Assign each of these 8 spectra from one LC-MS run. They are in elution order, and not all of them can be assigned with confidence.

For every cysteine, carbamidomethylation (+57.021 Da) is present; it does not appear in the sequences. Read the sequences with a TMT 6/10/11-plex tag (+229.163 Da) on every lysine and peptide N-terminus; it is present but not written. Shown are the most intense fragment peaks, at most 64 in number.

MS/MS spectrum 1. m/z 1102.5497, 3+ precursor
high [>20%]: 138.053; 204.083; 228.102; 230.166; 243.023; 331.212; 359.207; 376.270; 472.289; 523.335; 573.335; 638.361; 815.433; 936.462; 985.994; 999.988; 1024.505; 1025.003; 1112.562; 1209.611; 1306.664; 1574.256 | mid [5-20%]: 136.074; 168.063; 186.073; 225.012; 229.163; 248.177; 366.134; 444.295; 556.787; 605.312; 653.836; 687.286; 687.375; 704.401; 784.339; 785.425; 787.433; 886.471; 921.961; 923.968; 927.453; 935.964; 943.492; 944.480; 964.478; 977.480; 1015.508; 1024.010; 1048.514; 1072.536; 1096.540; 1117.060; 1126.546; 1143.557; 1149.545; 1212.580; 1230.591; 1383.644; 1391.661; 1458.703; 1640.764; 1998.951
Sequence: ELTNQQEASVERQQQPPPETFDFK via the M+1 peak
Match confidence: 99%
PTMs: only the fixed ones
Chemical formula: C139[13C]8H228N36[15N]2O48
Residues the ladder does not order: V10-E11, R12-Q14
Peak annotations:
y1 376.27
y2 523.34
y3 638.36
y4 785.43
y5 886.47
y6 1015.51
y7 1112.56
y7++ 556.79
y8 1209.61
y8++ 605.31
y9 1306.66
y9++ 653.84
y13++ 923.97
y17++ 1117.06
b1 359.21
b2 472.29
b3 573.34
b4 687.38
b5 815.43
b6 943.49
b7 1072.54
b8 1143.56
b9 1230.59
b11 1458.70
b14++ 935.96
b15++ 999.99
b16++ 1048.51
b22++ 1391.66
b8-NH3 1126.55
b9-H2O 1212.58
b14-NH3++ 927.45
a1 331.21
a2 444.30
a5 787.43
p-NH3+++ 1096.54
PPETFD internal 687.29
cleaved tag 230.17
b14++ isotope 936.46

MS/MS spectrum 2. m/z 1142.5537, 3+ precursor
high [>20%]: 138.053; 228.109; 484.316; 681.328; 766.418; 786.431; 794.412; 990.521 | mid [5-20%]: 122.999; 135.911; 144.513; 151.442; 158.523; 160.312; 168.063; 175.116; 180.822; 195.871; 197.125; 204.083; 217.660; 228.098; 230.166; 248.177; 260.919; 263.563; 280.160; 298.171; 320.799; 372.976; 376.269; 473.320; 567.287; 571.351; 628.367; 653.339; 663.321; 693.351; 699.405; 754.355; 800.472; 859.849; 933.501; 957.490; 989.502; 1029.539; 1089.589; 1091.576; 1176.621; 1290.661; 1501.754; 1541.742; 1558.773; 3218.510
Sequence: SYSNIPVTSLQGM(+15.99)NEGPNNSVGFSAGSPVLR via the M+1 peak
Match confidence: 60%
Could also be: SYSNIPVTSLQGM(+15.99)N(+0.98)EGPNNSVGFSAGSPVLR, 25%; SYSNIPVTSLQ(+0.98)GM(+15.99)NEGPNNSVGFSAGSPVLR, 10%
Peak annotations, taking the likeliest candidate:
y1 175.12
y4 484.32
y5 571.35
y6 628.37
y7 699.41
y8 786.43
y9 933.50
y10 990.52
y11 1089.59
y12 1176.62
y13 1290.66
y15 1501.75
y16 1558.77
b3 567.29
b4 681.33
b5 794.41
b8 1091.58
y16-NH3 1541.74
b4-H2O 663.32
a4 653.34
a5 766.42
PV internal 197.13
PVT-H2O internal 280.16
PVT internal 298.17
cleaved tag 230.17

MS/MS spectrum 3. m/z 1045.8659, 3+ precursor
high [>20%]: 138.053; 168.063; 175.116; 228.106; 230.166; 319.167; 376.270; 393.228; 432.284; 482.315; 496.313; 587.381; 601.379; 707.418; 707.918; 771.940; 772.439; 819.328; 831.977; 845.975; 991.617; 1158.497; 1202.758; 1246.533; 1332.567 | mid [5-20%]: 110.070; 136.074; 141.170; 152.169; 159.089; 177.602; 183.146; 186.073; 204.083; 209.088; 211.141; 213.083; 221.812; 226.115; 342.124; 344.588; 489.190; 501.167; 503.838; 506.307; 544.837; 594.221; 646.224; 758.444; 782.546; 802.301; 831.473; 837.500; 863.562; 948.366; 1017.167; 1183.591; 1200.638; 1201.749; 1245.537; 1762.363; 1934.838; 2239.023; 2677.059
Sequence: YIKQPLPDEFLSSPLEPGACN(+0.98)GSR via the M+1 peak
Match confidence: 90%
PTMs: deamidation on N21
Chemical formula: C134[13C]8H222N32[15N]2O43S
Residues the ladder does not order: P7-D8, F10-L11, P14-L15, P17-A19, C20-N21, G22-S23
Peak annotations:
y1 175.12
y3 319.17
y5 594.22
y8 819.33
y9 948.37
y11 1158.50
y12 1245.54
y13 1332.57
b1 393.23
b2 506.31
b3 863.56
b3++ 432.28
b4 991.62
b4++ 496.31
b5++ 544.84
b6 1201.75
b6++ 601.38
b8++ 707.42
b9++ 771.94
y4-NH3++ 209.09
y8-NH3 802.30
PL-CO internal 183.15
PL internal 211.14
PD internal 213.08
QP internal 226.12
PDE internal 342.12
PDEF internal 489.19
PGACN(+0.98) internal 501.17
Imm-Y 136.07
cleaved tag 230.17
b8++ isotope 707.92
b9++ isotope 772.44
b6 isotope 1202.76
y12 isotope 1246.53

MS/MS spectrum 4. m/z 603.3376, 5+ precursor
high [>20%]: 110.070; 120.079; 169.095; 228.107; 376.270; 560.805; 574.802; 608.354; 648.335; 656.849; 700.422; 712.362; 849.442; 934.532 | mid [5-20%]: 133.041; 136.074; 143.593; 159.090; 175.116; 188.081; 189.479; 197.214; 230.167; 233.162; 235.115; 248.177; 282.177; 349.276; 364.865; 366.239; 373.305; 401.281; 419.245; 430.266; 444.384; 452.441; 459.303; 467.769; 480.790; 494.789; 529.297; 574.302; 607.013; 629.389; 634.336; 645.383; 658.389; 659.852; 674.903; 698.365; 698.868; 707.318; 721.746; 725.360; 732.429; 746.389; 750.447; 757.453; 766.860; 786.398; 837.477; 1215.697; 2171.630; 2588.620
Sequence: KGSQECFQFILPALPHAIDLLR via the M+1 peak
Match confidence: 99%
PTMs: only the fixed ones
Chemical formula: C133[13C]8H225N33[15N]2O35S
Residues the ladder does not order: K1-S3, F9-L11, P12-L14, I18-D19
Peak annotations:
y1 175.12
y3 401.28
y5 629.39
y6 700.42
y7 837.48
y7++ 419.25
y8 934.53
y8++ 467.77
y11 1215.70
y11++ 608.35
b3++ 366.24
b4++ 430.27
b5++ 494.79
b6++ 574.80
b7++ 648.34
b8++ 712.36
PA internal 169.10
PH internal 235.12
LPA internal 282.18
Imm-H 110.07
Imm-F 120.08
Imm-C(cam) 133.04
cleaved tag 230.17

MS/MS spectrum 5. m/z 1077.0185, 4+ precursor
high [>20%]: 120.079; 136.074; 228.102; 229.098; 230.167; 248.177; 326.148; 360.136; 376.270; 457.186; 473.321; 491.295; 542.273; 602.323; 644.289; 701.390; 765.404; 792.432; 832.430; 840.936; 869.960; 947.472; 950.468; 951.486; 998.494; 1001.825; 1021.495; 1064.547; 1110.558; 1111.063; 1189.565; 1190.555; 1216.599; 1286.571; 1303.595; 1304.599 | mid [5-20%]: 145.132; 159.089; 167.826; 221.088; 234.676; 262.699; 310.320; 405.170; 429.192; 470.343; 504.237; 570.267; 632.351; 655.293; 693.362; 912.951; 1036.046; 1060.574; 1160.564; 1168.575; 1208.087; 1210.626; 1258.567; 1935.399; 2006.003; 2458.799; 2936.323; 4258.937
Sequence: ISGDVMNENNPPMMLPNGYVYGYN(+0.98)SLLSIRQDDK via the M+1 peak
Match confidence: 65%
Could also be: ISGDVMNENNPPMMLPN(+0.98)GYVYGYN(+0.98)SLLSIRQDDK, 15%; another sequence or form, 20%
Peak annotations, taking the likeliest candidate:
y1 376.27
y2 491.30
y13++ 869.96
y14++ 951.49
y17++ 1111.06
y19++ 1216.60
b4 602.32
b5 701.39
b6 832.43
b9 1189.57
b10 1303.60
y19-NH3++ 1208.09
b10-NH3 1286.57
PPM internal 326.15
PMM internal 360.14
PPMM internal 457.19
PPMML internal 570.27
Imm-Y 136.07
cleaved tag 230.17
b10 isotope 1304.60

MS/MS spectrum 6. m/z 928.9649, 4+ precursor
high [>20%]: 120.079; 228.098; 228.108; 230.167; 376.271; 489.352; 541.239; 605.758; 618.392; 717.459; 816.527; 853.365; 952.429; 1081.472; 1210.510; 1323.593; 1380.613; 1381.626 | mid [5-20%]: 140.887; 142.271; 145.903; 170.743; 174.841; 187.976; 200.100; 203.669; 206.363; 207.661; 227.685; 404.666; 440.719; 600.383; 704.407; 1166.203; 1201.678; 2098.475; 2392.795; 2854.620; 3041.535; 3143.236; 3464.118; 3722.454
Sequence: SYEEDVEELGLN(+0.98)FTVVNNDLGEAQVVELK via the M+1 peak
Match confidence: 40%
Could also be: SYEEDVEELGLNFTVVN(+0.98)NDLGEAQVVELK via the M+1 peak, 40%; another sequence or form, 20%
Peak annotations, taking the likeliest candidate:
y1 376.27
y2 489.35
y3 618.39
y4 717.46
y5 816.53
y9 1201.68
b5 853.37
b6 952.43
b7 1081.47
b8 1210.51
b9 1323.59
b10 1380.61
y3-H2O 600.38
AQ internal 200.10
Imm-F 120.08
cleaved tag 230.17
b10 isotope 1381.63

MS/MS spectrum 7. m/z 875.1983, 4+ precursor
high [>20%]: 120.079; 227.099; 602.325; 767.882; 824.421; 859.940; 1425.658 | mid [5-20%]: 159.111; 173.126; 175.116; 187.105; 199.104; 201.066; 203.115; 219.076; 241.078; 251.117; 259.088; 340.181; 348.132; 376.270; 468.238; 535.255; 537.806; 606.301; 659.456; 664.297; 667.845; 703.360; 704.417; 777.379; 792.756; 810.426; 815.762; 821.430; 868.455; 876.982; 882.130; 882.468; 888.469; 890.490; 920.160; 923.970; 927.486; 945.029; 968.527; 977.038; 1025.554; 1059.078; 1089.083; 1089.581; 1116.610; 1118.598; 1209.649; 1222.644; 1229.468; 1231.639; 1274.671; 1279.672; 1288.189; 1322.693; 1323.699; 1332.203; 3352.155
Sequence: N(+0.98)SDGKIEMAELAQILPTEENFLLCFR
Match confidence: 80%
Could also be: another sequence or form, 20%
Peak annotations:
y1 175.12
y11 1425.66
b6++ 537.81
b7++ 602.33
b8++ 667.85
b9++ 703.36
b10++ 767.88
b11++ 824.42
b12++ 859.94
b13++ 923.97
Imm-F 120.08

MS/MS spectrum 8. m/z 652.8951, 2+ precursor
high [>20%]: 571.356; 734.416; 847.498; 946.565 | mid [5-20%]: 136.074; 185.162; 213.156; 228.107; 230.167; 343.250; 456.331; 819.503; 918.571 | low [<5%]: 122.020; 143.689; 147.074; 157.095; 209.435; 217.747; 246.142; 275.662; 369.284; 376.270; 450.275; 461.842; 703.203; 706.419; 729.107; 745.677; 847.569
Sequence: LLDYLVIVGA
Match confidence: 99%
PTMs: only the fixed ones
Chemical formula: C60[13C]4H106N11[15N]O16
Residues the ladder does not order: G9-A10
Peak annotations:
y2 147.07
y3 246.14
b1 343.25
b2 456.33
b3 571.36
b4 734.42
b5 847.50
b6 946.57
a4 706.42
a5 819.50
a6 918.57
VG internal 157.10
LV-CO internal 185.16
LV internal 213.16
Imm-Y 136.07
cleaved tag 230.17

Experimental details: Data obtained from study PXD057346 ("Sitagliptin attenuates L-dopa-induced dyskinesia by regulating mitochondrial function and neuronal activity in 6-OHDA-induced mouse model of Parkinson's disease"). The biological source of the sample is Mus musculus. Recorded for this sample: run type: fraction series; material: striatum; mixed conditions: vehicle + L-dopa and sitagliptin + L-dopa; fraction: fraction 07. Cleaved with trypsin. These are HCD spectra acquired on Orbitrap Exploris 240.